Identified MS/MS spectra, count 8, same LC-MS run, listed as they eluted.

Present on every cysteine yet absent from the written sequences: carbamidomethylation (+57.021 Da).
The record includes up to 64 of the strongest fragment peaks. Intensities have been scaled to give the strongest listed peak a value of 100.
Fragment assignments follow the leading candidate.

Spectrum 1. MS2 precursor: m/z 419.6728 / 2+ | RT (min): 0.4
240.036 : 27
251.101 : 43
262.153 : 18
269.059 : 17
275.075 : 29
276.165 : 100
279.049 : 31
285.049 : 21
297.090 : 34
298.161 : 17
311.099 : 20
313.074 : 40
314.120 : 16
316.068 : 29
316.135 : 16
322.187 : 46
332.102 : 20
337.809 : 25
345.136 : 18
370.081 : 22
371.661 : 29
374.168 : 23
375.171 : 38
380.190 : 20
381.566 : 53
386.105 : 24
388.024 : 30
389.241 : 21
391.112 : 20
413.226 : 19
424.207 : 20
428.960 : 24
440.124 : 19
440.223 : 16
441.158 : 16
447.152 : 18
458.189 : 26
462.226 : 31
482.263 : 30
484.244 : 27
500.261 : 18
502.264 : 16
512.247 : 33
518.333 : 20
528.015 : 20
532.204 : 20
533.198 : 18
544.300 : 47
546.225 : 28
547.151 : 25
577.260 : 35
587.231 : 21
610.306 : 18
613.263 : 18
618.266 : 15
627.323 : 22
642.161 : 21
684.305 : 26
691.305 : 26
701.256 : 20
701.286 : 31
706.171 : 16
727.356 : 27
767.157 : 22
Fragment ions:
  276.165 y2
  462.226 y4
  577.260 y5
  691.305 y6
  374.168 y3-NH3
Proposed sequence: M(ox)NDADTR (confidence 0.90)
Monoisotopic mass: 837.3287 Da

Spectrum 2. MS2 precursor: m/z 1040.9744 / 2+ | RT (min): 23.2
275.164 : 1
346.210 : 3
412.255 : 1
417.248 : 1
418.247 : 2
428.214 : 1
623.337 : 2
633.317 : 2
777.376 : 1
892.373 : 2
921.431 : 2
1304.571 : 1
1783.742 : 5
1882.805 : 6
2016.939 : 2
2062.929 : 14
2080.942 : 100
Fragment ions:
  346.210 y3
  417.248 y4
  633.317 y6
  777.376 y8
  921.431 y10
  1783.742 y19
  892.373 y19^2
  1882.805 y20
  412.255 b4
  1304.571 b14
  623.337 b6-NH3
  2080.942 precursor
Proposed sequence: VVVNDLGGSM(ox)DGSGGSSEAAQK (confidence 0.90)
Monoisotopic mass: 2079.9379 Da

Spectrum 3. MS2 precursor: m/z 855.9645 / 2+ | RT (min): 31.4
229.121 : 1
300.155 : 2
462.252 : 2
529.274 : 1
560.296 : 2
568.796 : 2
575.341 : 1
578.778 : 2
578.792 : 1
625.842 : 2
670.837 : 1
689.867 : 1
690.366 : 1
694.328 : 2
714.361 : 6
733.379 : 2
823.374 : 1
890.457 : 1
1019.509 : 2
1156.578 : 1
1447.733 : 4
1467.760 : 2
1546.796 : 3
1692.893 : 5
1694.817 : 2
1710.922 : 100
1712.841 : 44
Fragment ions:
  462.252 y4
  575.341 y5
  670.837 y12^2
  714.361 b6
  568.796 b10^2
  689.867 b12^2
  733.379 b13^2
  1447.733 b13-H2O
  1546.796 b14-H2O
  1710.922 precursor
  690.366 b12^2+i
Proposed sequence: TIRPMDHATILESVK (confidence 0.90)
Monoisotopic mass: 1709.9134 Da
Another precursor seems to contribute: DLAAWHETASANASLR, charge 2, m/z 856.92; its peaks: b3 300.155, b6 694.328, b7 823.374, y10 1019.509, y11 1156.578

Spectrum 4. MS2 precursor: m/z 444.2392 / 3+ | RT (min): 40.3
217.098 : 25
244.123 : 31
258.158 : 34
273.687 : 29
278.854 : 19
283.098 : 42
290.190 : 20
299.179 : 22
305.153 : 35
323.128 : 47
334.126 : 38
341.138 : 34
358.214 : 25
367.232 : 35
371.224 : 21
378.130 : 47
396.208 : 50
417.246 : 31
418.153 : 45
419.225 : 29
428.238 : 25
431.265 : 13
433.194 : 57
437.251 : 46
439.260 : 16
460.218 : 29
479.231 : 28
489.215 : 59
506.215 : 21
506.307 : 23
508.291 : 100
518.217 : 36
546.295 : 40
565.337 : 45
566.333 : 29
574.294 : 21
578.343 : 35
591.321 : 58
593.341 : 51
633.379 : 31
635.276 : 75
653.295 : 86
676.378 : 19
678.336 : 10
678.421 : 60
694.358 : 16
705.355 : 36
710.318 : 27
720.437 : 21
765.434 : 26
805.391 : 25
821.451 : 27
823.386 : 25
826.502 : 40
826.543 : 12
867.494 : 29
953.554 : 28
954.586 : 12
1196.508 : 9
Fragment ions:
  565.337 y5
  678.421 y6
  378.130 b3
  653.295 b5
  635.276 b5-H2O
  805.391 b7-H2O
Proposed sequence: FDDKFLGFITK (confidence 0.99)
Monoisotopic mass: 1329.6969 Da

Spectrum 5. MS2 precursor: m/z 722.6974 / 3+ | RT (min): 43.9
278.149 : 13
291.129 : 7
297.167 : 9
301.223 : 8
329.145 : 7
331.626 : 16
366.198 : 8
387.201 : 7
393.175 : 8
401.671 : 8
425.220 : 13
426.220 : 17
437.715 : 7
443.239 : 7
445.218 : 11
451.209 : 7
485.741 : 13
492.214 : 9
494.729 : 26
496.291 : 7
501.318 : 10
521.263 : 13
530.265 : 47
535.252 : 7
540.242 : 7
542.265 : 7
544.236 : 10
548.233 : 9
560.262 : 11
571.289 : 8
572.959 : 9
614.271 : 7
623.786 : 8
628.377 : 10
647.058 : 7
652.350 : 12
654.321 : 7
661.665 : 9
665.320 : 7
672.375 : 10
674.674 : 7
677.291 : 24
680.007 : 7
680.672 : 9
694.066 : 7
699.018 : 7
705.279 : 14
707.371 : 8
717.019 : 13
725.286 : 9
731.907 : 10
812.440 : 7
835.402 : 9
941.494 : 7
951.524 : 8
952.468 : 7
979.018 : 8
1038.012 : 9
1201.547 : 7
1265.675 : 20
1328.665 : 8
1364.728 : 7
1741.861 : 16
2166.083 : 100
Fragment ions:
  278.149 y2
  425.220 y3
  951.524 y7
  1265.675 y10
  1364.728 y11
  680.007 y17^3
  699.018 y18^3
  705.279 b7
  401.671 b8^2
  451.209 b9^2
  494.729 b10^2
  1328.665 b13
  1741.861 b16
  535.252 b11-H2O^2
  677.291 a7
  717.019 precursor-NH3^3
  2166.083 precursor
Proposed sequence: AGGHMNHPVSVQLYHLFMK (confidence 0.90)
Monoisotopic mass: 2165.0663 Da

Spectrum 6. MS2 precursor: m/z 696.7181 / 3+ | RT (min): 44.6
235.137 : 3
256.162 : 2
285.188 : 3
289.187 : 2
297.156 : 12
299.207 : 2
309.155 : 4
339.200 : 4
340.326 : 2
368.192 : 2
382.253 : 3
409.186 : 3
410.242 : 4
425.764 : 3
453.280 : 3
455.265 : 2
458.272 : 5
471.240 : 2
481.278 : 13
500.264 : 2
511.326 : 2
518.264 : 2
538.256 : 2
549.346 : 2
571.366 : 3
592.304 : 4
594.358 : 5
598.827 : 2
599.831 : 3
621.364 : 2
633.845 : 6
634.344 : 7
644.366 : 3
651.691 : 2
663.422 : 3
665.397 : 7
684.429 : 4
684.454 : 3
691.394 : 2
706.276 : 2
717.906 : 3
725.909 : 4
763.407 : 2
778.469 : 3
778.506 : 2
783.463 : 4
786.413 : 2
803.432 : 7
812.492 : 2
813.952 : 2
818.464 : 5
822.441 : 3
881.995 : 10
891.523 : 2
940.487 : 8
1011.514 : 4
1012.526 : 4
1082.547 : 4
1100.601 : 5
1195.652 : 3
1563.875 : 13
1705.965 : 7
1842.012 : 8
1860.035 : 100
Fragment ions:
  289.187 y3
  803.432 y8
  940.487 y9
  1011.514 y10
  1082.547 y11
  1195.652 y12
  633.845 y13^2
  725.909 y15^2
  1563.875 y16
  1705.965 y18
  881.995 y19^2
  1860.035 y20
  786.413 y8-NH3
  1842.012 y20-H2O
  297.156 internal PGAA
  409.186 internal AAHE
  410.242 internal PGAAL
  481.278 internal PGAALA
  634.344 y13^2+i
  1012.526 y10+i
Proposed sequence: VEPGAALALALAAHELGTNAAK (confidence 0.99)
Monoisotopic mass: 2087.1375 Da

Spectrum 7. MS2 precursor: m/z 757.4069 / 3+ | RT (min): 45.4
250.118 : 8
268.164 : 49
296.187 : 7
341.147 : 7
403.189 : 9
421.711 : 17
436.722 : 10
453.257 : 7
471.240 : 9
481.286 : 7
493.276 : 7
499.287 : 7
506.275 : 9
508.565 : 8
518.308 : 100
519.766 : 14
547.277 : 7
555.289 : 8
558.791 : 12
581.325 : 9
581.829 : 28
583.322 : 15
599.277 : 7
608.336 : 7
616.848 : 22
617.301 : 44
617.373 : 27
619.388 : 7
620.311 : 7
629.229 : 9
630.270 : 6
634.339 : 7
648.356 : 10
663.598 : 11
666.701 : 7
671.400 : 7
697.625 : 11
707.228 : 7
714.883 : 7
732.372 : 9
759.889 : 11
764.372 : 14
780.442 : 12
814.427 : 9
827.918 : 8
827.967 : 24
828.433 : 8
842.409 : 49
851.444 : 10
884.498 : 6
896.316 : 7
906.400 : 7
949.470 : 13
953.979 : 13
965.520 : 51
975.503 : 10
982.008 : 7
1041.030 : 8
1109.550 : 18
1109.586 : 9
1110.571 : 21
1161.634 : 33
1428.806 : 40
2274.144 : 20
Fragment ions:
  518.308 y4
  617.373 y5
  780.442 y6
  965.520 y8
  1161.634 y10
  581.325 y10^2
  616.848 y11^2
  1428.806 y13
  617.301 b6
  842.409 b8
  1109.550 b11
  608.336 y11-NH3^2
  599.277 b6-H2O
  268.164 internal PVA
  493.276 internal PQPVA
Proposed sequence: AM(ox)GVELPQPVAPVANYVPFVR (confidence 0.90)
Monoisotopic mass: 2269.1929 Da

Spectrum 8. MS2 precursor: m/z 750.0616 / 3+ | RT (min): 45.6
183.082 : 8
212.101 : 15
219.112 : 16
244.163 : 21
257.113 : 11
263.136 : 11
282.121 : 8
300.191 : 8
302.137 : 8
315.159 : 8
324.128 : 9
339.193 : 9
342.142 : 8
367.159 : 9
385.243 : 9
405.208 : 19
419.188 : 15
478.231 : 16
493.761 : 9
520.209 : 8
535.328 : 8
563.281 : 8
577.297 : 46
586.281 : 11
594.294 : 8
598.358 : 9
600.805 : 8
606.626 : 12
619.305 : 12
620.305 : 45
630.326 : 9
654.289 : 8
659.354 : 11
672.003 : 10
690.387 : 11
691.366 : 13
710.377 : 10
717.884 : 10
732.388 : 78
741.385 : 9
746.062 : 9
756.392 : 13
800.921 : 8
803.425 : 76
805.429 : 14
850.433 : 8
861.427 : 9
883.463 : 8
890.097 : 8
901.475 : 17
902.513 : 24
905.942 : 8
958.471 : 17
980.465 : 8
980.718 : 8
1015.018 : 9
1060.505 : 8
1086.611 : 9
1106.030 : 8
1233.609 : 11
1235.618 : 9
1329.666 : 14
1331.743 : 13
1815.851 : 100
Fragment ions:
  405.208 y4
  619.305 y6
  732.388 y7
  803.425 y8
  1086.611 y11
  478.231 b5
  577.297 b6
  690.387 b7
  1233.609 b12
  1329.666 b13-NH3
  302.137 internal TEA
Proposed sequence: SGGYLVINQTEALVAIDVNSGK (confidence 0.90)
Monoisotopic mass: 2247.1747 Da

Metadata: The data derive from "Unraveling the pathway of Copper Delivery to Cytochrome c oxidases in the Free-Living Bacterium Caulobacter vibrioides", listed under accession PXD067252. Source organism: Caulobacter vibrioides NA1000. Experimental condition: strain: NA1000; material: whole cells. Proteolytic enzyme: trypsin. The mass spectrometer used for acquisition was timsTOF Pro.